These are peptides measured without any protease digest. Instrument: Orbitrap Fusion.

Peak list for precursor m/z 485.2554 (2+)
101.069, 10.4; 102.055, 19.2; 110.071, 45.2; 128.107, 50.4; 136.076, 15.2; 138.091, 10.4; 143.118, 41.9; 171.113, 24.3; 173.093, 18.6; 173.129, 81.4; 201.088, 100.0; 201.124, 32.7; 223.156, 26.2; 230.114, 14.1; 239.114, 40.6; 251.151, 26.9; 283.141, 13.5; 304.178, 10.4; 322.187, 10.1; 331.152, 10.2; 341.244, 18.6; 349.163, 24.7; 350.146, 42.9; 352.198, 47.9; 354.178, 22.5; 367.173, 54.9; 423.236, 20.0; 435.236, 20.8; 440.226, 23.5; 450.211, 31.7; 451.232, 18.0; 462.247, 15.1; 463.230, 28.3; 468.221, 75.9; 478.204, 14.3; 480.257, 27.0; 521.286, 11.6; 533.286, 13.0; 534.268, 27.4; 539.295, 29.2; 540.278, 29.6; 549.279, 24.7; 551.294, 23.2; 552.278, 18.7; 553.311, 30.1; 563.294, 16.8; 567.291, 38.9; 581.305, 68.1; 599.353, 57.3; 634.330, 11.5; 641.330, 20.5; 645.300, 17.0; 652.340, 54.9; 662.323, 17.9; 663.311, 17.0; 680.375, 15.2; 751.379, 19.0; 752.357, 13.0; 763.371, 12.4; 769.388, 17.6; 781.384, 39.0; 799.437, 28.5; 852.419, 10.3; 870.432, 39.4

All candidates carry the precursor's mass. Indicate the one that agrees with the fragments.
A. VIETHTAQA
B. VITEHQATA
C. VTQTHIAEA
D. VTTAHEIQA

It is C, VTQTHIAEA. Looking at matched b and y ions, we get 1 for A, 1 for B, 7 for C and 3 for D.

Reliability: very high, 99%
Fragment assignments: 540.278 is y5, 641.330 is y6, 769.388 is y7, 870.432 is y8, 201.124 is b2, 567.291 is b5, 680.375 is b6, 201.088 is y2-H2O, 751.379 is y7-H2O, 752.357 is y7-NH3, 852.419 is y8-H2O, 549.279 is b5-H2O, 173.129 is a2, 539.295 is a5, 322.187 is HIA internal, 349.163 is QTH-H2O internal, 352.198 is THI internal, 367.173 is QTH internal, 423.236 is THIA internal, 451.232 is HIAE internal, 468.221 is TQTH internal, 480.257 is QTHI internal, 102.055 is immonium E, 110.071 is immonium H